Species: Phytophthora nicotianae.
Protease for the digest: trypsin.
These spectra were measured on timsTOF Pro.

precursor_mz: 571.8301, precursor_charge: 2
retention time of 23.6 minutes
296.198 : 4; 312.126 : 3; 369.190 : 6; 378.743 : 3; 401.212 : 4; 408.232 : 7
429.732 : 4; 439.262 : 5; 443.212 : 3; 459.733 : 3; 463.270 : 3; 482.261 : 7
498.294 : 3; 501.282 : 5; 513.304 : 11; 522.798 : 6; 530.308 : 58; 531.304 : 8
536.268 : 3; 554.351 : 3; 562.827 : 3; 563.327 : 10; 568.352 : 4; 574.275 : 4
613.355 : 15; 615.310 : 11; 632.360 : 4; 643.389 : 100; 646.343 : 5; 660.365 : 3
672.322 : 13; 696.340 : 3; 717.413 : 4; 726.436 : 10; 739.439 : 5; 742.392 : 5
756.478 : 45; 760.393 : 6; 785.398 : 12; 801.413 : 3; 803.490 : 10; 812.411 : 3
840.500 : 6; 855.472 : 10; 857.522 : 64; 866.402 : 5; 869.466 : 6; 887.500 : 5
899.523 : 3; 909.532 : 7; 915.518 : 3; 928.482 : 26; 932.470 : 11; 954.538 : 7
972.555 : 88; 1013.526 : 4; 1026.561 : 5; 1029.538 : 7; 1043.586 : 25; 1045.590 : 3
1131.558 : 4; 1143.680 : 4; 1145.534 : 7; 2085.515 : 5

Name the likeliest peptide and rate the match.
VAN(deam)TLLQQVR, probability 0.99

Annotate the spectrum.
y_6++	378.743
b_5-H2O+	482.261
y_4+	530.308
precursor-H2O++	562.827
precursor-NH3++	563.327
b_6+	613.355
y_5+	643.389
y_6-NH3+	739.439
y_6+	756.478
y_7-NH3+	840.500
y_7+	857.522
b_8+	869.466
y_8-H2O+	954.538
y_8+	972.555
y_9-NH3+	1026.561
y_9+	1043.586

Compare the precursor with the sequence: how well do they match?
Expected m/z 571.8300; deviation +0.1 ppm.

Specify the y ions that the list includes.
y4, y5, y6, y7, y8 and y9.

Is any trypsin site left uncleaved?
There are none.